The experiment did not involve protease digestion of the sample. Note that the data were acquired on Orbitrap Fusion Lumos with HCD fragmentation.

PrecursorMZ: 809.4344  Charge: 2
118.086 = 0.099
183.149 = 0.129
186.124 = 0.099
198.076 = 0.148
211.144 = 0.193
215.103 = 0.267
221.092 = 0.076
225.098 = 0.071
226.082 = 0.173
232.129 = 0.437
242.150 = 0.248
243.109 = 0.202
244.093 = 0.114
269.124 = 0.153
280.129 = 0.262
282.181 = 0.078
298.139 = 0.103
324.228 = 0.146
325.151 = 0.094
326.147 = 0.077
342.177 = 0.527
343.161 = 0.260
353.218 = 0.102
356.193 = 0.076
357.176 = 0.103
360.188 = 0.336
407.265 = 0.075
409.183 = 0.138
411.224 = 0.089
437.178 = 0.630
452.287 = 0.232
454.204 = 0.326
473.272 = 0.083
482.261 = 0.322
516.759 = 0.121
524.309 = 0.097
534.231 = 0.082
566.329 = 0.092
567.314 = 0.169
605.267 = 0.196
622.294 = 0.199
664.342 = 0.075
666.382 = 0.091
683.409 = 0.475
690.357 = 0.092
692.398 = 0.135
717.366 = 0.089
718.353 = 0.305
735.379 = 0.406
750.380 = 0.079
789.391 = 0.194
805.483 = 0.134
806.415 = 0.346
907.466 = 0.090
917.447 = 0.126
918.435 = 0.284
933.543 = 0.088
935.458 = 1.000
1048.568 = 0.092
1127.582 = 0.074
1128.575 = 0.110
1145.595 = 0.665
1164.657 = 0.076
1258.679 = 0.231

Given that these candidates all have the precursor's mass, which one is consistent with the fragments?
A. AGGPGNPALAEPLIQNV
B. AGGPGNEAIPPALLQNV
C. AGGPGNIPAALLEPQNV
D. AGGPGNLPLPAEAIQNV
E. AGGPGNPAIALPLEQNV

Option A: AGGPGNPALAEPLIQNV. b and y ions matched: 13 for A, 8 for B, 9 for C, 9 for D and 9 for E.

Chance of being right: 0.99
Labelled peaks: {"y1": 118.086, "y2": 232.129, "y3": 360.188, "y4": 473.272, "y6": 683.409, "y11": 1164.657, "b6": 454.204, "b8": 622.294, "b9": 735.379, "b10": 806.415, "b11": 935.458, "b13": 1145.595, "b14": 1258.679, "y2-NH3": 215.103, "y3-H2O": 342.177, "y3-NH3": 343.161, "y6-NH3": 666.382, "b6-NH3": 437.178, "b7-NH3": 534.231, "b8-NH3": 605.267, "b9-H2O": 717.366, "b9-NH3": 718.353, "b10-NH3": 789.391, "b11-H2O": 917.447, "b11-NH3": 918.435, "b13-H2O": 1127.582, "b13-NH3": 1128.575, "a11": 907.466, "internal PL-CO": 183.149, "internal PL": 211.144, "internal IQ": 242.150, "internal QN": 243.109, "internal PGN": 269.124, "internal AEP-H2O": 280.129, "internal PAL": 282.181, "internal AEP": 298.139, "internal PLI": 324.228, "internal GPGN": 326.147, "internal PALA": 353.218, "internal IQN": 356.193, "internal LAEP": 411.224, "internal PLIQ": 452.287, "internal PALAE": 482.261, "internal PLIQN": 566.329}